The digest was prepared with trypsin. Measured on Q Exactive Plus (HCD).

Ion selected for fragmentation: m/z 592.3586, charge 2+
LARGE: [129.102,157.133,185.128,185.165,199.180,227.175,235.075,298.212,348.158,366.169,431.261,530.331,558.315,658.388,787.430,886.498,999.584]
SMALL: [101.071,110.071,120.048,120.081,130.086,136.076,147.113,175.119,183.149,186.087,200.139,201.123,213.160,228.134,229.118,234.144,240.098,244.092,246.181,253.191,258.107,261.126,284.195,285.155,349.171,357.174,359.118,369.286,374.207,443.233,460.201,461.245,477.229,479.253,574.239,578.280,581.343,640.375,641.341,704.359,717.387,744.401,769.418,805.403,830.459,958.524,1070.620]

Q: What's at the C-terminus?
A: Residue: lysine (K).

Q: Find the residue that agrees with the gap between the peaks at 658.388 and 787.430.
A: The peaks are 129.042 apart, matching glutamate (E) with residue mass 129.043.

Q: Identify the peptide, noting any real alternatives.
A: LALVEQVGQVK (99%)

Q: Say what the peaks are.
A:
- y7, 787.430
- b2, 185.128
- y8, 886.498
- b3, 298.212
- y4, 431.261
- a2, 157.133
- internal LV-28, 185.165
- y9, 999.584
- y5, 530.331
- y1-18, 129.102
- y6, 658.388
- y1, 147.113
- y7-18, 769.418
- internal LV, 213.160
- y10, 1070.620
- y2, 246.181
- y1-17, 130.086
- internal QVG, 285.155
- Imm-Q, 101.071
- internal VEQ, 357.174
- internal VE-28, 201.123
- internal VE, 229.118
- internal GQ, 186.087
- internal EQ-18, 240.098
- internal ALV, 284.195
- internal EQ, 258.107
- internal QV, 228.134
- internal QV-28, 200.139

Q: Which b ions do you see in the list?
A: b2 and b3.

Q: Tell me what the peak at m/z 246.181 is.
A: m/z 246.181 is identified as y2, representing the last 2 residues (VK), charge 1+.

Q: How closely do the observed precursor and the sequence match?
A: A theoretical m/z of 592.3559 puts the error at +4.6 ppm.

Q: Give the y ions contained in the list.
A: y1, y2, y4, y5, y6, y7, y8, y9 and y10.